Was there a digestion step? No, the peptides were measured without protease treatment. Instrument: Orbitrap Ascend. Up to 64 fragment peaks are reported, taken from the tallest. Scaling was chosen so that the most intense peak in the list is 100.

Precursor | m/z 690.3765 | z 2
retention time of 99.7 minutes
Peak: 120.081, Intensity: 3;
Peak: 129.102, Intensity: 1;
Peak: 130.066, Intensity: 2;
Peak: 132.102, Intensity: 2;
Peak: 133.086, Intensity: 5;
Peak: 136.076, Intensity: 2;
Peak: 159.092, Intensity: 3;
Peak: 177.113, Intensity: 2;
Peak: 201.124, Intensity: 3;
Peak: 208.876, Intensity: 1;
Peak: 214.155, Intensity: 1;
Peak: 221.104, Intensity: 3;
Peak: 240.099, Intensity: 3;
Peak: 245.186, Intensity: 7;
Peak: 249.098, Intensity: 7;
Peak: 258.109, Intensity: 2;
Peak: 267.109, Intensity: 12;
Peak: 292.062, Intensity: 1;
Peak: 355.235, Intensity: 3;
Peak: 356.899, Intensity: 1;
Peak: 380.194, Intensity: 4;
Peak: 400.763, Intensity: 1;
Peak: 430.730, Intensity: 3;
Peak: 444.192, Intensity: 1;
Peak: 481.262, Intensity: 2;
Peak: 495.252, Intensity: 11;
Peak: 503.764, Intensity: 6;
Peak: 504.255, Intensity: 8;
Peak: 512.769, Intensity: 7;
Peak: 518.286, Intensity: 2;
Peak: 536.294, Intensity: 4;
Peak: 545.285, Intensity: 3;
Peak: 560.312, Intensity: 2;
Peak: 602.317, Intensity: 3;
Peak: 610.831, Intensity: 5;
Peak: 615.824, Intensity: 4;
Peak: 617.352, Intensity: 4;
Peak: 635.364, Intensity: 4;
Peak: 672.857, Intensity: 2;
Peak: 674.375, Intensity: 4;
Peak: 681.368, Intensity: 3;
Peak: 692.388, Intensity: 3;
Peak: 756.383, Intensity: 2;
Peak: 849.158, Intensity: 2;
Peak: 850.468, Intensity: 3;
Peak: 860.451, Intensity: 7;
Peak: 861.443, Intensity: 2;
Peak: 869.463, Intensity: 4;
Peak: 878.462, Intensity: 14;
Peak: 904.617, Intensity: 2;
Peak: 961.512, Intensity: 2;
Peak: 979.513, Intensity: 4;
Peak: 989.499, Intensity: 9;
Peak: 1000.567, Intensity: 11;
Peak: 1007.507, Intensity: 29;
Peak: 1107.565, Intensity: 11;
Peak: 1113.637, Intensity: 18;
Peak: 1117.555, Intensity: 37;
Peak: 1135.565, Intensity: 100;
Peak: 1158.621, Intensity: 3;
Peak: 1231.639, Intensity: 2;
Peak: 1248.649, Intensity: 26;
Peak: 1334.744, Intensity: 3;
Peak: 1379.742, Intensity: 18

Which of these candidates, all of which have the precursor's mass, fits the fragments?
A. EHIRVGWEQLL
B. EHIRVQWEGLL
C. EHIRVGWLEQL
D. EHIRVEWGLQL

EHIRVGWEQLL, labeled A.

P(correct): 0.99
Labelled peaks:
- y1, 132.102
- y2, 245.186
- y8, 1000.567
- y9, 1113.637
- b2, 267.109
- b3, 380.194
- b4, 536.294
- b5, 635.364
- b6, 692.388
- b7, 878.462
- b8, 1007.507
- b8++, 504.255
- b9, 1135.565
- b10, 1248.649
- y3-H2O, 355.235
- b2-H2O, 249.098
- b4-H2O, 518.286
- b5-H2O, 617.352
- b6-H2O, 674.375
- b7-H2O, 860.451
- b7-NH3, 861.443
- b7-H2O++, 430.730
- b8-H2O, 989.499
- b8-H2O++, 495.252
- b9-H2O, 1117.555
- b10-H2O++, 615.824
- a7, 850.468
- a8, 979.513
- a9, 1107.565
- prec-H2O++, 681.368
- prec, 1379.742
- internal EQ-H2O, 240.099
- internal EQ, 258.109
- immonium W, 159.092